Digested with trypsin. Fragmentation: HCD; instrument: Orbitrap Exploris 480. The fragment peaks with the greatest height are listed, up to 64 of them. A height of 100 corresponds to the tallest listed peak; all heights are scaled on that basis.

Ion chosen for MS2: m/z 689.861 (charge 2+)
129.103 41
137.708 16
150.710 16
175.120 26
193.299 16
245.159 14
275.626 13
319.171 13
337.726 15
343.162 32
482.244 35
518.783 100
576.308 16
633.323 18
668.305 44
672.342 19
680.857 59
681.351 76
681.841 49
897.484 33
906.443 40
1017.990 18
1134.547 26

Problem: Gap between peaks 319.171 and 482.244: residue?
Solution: Observed difference: 163.073. Matching residue: tyrosine (Y). Residue mass: 163.063.

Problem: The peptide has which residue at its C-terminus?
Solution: R, that is, arginine.

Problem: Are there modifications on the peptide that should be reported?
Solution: No modification to report.

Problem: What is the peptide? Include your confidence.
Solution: LNDIVRGEYSGR, 0.99

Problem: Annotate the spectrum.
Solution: 175.120: y1 | 319.171: y3 | 343.162: b3 | 482.244: y4 | 518.783: y9 2+ | 576.308: y10 2+ | 633.323: y11 2+ | 668.305: y6 | 680.857: p-H2O 2+ | 681.351: p-NH3 2+ | 897.484: b8 | 906.443: y8-NH3 | 1134.547: y10-NH3

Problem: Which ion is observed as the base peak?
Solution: You are looking at y9 2+ at m/z 518.783, which corresponds to the last 9 residues (IVRGEYSGR), charge 2+.